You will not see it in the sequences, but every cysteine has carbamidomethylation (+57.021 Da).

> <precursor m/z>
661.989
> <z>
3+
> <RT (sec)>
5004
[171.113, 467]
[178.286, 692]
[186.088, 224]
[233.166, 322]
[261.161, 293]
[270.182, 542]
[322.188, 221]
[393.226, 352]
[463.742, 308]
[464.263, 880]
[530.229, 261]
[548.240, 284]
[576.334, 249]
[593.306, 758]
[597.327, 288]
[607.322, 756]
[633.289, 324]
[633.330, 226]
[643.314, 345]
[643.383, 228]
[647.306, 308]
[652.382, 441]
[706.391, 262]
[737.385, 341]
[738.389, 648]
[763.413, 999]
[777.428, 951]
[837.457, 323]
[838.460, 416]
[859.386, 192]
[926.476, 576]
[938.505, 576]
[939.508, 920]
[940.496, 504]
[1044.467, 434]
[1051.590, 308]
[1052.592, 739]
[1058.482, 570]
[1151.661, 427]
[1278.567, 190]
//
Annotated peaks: 233.166 is a2 | 261.161 is b2 | 322.188 is y2 | 393.226 is y3 | 463.742 is y8++ | 464.263 is y4 | 593.306 is y5 | 647.306 is b5 | 706.391 is y6 | 763.413 is y7 | 926.476 is y8 | 1058.482 is b9 | 1278.567 is b11
Putative peptide: FIE[+14.0157]QDPEGQYGLEAAFR
Assignment confidence: 35%
Alternatives: FIEQDPE[+14.0157]GQYGLEAAFR 30%; FIEQD[+14.0157]PEGQYGLEAAFR 15%; other 20%
These differ only in where the modification sits.
Measured neutral mass: 1982.945 Da

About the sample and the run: The sample was obtained from Escherichia coli. Sample details: fraction: peptide SEC fraction 10. Enzymatic digestion was performed using trypsin. Spectra were acquired by HCD fragmentation; the instrument was Orbitrap Fusion Lumos.